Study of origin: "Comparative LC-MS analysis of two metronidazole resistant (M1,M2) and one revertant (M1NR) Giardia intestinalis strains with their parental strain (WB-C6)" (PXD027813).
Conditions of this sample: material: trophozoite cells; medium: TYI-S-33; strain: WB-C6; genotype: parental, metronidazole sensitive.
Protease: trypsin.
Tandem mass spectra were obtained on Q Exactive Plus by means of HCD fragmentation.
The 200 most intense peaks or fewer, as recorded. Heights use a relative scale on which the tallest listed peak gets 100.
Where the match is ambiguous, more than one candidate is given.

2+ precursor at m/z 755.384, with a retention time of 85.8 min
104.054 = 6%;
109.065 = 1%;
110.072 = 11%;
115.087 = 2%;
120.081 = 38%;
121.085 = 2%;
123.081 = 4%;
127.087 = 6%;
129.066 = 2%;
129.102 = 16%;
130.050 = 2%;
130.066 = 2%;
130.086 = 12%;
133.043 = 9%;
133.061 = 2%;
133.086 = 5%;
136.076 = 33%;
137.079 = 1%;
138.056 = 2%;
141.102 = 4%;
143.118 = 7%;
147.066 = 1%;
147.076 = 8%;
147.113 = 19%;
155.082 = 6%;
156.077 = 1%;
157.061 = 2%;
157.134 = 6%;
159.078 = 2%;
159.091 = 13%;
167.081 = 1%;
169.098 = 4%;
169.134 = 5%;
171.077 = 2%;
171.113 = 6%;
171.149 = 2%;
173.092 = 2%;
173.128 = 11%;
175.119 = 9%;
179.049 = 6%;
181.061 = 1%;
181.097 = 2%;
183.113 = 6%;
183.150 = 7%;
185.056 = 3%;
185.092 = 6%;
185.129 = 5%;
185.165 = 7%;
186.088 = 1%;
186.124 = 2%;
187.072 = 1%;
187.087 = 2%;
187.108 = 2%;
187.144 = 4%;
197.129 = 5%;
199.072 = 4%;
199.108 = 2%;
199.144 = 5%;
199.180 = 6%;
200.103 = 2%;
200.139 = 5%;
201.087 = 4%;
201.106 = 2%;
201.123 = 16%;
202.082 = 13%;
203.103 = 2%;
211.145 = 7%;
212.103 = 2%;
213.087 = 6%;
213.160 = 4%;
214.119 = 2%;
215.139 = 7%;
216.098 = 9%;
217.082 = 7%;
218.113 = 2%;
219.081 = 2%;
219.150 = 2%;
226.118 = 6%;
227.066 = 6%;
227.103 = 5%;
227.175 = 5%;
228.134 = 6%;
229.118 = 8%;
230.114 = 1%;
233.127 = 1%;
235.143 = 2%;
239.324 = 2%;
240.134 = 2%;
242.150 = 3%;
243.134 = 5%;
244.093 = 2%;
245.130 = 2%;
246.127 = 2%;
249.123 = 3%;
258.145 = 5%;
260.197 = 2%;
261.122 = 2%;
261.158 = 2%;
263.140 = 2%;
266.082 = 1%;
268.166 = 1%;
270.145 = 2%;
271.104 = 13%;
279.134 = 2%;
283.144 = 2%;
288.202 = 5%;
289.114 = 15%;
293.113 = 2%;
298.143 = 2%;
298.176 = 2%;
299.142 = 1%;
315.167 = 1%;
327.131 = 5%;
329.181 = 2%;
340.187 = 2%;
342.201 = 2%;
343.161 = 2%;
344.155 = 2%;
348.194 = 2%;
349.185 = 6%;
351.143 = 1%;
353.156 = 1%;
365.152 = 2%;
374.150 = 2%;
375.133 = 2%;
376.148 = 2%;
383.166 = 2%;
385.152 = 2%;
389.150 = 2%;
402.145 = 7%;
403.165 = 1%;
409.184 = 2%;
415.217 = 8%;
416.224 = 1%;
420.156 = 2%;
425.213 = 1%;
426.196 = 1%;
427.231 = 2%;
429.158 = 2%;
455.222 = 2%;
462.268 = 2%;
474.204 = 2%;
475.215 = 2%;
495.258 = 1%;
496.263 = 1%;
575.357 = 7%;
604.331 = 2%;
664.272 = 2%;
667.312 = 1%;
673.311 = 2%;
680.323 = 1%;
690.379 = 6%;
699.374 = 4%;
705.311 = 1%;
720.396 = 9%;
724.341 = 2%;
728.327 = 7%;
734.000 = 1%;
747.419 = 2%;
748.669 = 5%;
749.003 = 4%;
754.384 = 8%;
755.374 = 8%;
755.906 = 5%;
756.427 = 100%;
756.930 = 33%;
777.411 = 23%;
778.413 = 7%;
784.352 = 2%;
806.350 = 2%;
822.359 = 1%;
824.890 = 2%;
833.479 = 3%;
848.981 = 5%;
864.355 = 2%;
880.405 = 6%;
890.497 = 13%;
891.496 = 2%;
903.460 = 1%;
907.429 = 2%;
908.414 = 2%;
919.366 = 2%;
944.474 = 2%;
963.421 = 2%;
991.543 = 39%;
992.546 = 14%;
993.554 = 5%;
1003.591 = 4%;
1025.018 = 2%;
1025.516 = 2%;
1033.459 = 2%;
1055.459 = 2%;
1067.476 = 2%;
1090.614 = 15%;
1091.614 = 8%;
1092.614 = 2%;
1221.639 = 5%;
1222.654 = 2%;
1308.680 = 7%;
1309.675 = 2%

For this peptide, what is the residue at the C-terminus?
R, arginine.

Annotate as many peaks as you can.
104.054 -> Imm-M; 175.119 -> y1; 185.056 -> b2-NH3; 202.082 -> b2; 261.122 -> a3; 271.104 -> b3-H2O; 289.114 -> b3; 342.201 -> internal DII; 349.185 -> y3; 402.145 -> b4-H2O; 420.156 -> b4; 462.268 -> y4; 575.357 -> y5; 690.379 -> y6; 777.411 -> y7; 778.413 -> y7 M+1; 890.497 -> y8; 891.496 -> y8 M+1; 991.543 -> y9; 992.546 -> y9 M+1; 993.554 -> y9 M+2; 1090.614 -> y10; 1091.614 -> y10 M+1; 1092.614 -> y10 M+2; 1308.680 -> y12; 1309.675 -> y12 M+1

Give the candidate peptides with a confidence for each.
1. SNSMVTLSDIISSR (prob. 99%)

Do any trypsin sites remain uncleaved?
No missed cleavages.

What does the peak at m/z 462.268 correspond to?
m/z: 462.268 | Ion: y4 | Description: the last 4 residues (ISSR), charge 1+

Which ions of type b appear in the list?
b2, b3 and b4.